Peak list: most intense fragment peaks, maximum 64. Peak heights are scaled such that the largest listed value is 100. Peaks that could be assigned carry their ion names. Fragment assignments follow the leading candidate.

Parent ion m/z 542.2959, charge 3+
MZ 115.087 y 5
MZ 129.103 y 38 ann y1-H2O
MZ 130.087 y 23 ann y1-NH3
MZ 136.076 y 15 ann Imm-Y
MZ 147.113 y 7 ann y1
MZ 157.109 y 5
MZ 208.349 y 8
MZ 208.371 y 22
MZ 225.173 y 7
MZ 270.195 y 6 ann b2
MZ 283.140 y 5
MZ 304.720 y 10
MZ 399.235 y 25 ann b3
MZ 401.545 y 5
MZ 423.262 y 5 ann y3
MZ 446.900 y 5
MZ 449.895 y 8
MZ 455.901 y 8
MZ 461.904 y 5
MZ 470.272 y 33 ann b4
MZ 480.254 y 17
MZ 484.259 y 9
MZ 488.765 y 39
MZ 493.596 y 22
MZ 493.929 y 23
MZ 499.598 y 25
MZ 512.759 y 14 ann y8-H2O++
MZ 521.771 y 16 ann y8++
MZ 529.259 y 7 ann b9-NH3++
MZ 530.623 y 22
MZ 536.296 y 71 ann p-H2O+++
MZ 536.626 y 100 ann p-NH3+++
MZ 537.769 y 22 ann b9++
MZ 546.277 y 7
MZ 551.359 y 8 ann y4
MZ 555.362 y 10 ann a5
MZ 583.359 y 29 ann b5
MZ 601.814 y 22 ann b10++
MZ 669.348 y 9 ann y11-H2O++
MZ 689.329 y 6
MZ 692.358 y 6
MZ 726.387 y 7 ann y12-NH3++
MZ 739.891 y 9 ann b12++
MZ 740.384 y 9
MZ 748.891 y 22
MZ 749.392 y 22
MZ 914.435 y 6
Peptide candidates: {"RIEAIPQIDKYLK with a calcium ion in place of two protons (+37.947 Da) (unlocalised)": "90%"}
Organism: Schistosoma japonicum

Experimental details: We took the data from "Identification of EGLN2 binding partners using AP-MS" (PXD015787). Species: Homo sapiens. Sample conditions: material: cell lysate GST pull-down; extract: GST affinity purification, tryptic peptides. The proteins were cleaved with trypsin. Instrument = Q Exactive; fragmentation = HCD.